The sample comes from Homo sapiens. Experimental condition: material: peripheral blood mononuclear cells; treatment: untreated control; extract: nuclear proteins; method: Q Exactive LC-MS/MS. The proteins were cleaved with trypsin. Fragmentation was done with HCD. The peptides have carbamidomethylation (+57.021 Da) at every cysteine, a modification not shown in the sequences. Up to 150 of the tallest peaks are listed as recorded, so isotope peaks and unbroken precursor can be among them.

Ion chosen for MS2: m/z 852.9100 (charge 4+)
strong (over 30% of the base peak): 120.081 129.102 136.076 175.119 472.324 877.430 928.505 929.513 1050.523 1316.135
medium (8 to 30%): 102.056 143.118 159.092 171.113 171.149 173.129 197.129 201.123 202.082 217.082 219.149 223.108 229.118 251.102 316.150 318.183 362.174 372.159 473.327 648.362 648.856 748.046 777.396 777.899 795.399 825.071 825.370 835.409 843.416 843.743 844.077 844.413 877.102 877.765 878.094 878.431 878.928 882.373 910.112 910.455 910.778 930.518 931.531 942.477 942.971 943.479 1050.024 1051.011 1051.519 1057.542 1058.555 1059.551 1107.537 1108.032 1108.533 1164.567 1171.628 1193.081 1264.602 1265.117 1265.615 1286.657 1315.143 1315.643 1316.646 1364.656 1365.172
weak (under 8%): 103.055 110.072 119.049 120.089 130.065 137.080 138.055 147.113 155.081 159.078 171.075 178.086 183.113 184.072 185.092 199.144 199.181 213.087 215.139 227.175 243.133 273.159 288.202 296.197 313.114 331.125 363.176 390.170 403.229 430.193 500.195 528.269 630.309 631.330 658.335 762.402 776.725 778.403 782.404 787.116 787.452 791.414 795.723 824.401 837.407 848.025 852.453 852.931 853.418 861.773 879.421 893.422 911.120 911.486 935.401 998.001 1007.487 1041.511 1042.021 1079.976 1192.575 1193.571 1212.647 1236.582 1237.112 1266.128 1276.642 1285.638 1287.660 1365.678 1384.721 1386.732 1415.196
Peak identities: 175.12 (y_1), 288.20 (y_2), 472.32 (y_4), 648.36 (y_10^2), 777.40 (y_12^2), 942.48 (y_15^2), 1050.02 (y_17^2), 1107.54 (y_18^2), 1192.58 (y_20^2), 795.40 (y_20^3), 824.40 (y_21^3), 1264.60 (y_22^2), 843.42 (y_22^3), 1315.14 (y_23^2), 877.10 (y_23^3), 1364.66 (y_24^2), 910.11 (y_24^3), 251.10 (b_2), 998.00 (y_16-NH3^2), 1041.51 (y_17-NH3^2), 223.11 (a_2), 184.07 (GSG-H2O internal), 202.08 (GSG internal), 313.11 (NSE-H2O internal), 316.15 (SEV internal), 331.13 (NSE internal), 430.19 (NSEV internal), 102.06 (imm. E), 120.08 (imm. F), 136.08 (imm. Y), 137.08 (imm. Y iso1), 473.33 (y_4 iso1), 777.90 (y_12^2 iso1), 778.40 (y_12^2 iso2), 843.74 (y_22^3 iso1), 844.08 (y_22^3 iso2), 844.41 (y_22^3 iso3), 877.43 (y_23^3 iso1), 877.77 (y_23^3 iso2), 878.09 (y_23^3 iso3), 942.97 (y_15^2 iso1), 943.48 (y_15^2 iso2), 1042.02 (y_17-NH3^2 iso1), 1050.52 (y_17^2 iso1), 1108.03 (y_18^2 iso1), 1108.53 (y_18^2 iso2), 1193.08 (y_20^2 iso1), 1315.64 (y_23^2 iso1), 1316.14 (y_23^2 iso2), 1316.65 (y_23^2 iso3)
Sequence: YSNSEVVTGSGLDSQKSDEEYRELFDLALR as its M+1 isotope
Conf.: tentative
Also possible: YSN(deam)SEVVTGSGLDSQKSDEEYRELFDLALR (tentative)
Either deamidation, or the instrument picked a heavier isotope.
Observed mass: 3407.611 Da (M+1 peak)